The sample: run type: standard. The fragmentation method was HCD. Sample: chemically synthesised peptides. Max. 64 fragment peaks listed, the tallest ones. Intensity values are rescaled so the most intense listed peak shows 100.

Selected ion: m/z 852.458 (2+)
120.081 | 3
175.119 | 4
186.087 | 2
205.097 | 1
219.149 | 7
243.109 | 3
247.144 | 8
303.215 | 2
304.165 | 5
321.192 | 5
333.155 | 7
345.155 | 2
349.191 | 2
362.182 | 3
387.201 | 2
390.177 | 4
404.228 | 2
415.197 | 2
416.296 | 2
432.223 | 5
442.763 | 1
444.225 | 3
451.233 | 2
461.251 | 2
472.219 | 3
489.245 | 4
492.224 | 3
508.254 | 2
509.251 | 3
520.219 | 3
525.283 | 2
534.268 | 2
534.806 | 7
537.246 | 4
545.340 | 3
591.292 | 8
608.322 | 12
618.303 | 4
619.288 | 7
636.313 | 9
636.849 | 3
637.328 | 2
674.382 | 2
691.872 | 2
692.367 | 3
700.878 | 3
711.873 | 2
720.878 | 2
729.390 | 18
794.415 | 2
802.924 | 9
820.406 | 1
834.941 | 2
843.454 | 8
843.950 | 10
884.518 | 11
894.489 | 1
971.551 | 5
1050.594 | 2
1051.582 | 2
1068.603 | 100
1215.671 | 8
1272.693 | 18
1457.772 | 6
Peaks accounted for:
y(1) +R 175.119
y(2) +K 303.215
y(3) +I 416.296
y(4) +E 545.340
y(5) +E 674.382
y(7) +PL 884.518
y(7)(2+) 442.763
y(8) +S 971.551
y(9) +P 1068.603
y(9)(2+) 534.806
y(10) +F 1215.671
y(11) +G 1272.693
y(11)(2+) 636.849
y(12)(2+) +Q 700.878
y(13) +G 1457.772
y(13)(2+) 729.390
y(14)(2+) +F 802.924
b(2) +VF 247.144
b(3) +G 304.165
b(4) +Q 432.223
b(5) +G 489.245
b(6) +F 636.313
y(9)-H2O 1050.594
y(9)-NH3 1051.582
y(12)-H2O(2+) 691.872
y(12)-NH3(2+) 692.367
y(13)-NH3(2+) 720.878
y(14)-NH3(2+) 794.415
b(4)-NH3 415.197
b(5)-NH3 472.219
b(6)-H2O 618.303
b(6)-NH3 619.288
a(2) 219.149
a(4) 404.228
a(5) 461.251
a(6) 608.322
parent-H2O(2+) 843.454
parent-NH3(2+) 843.950
int. GQ 186.087
int. FG 205.097
int. GQG 243.109
int. FGQ 333.155
int. FGQG 390.177
imm. F 120.081
Best match: VFGQGFPSPLEEIKR
Confidence: almost certain
Could also be: n/a
Elemental formula: C79H122N20O22 | Theoretical neutral mass: 1702.9043 Da | Explained intensity: 86% | Precursor neutral mass: 1702.901 Da | Residues whose order the peaks leave open: P9-L10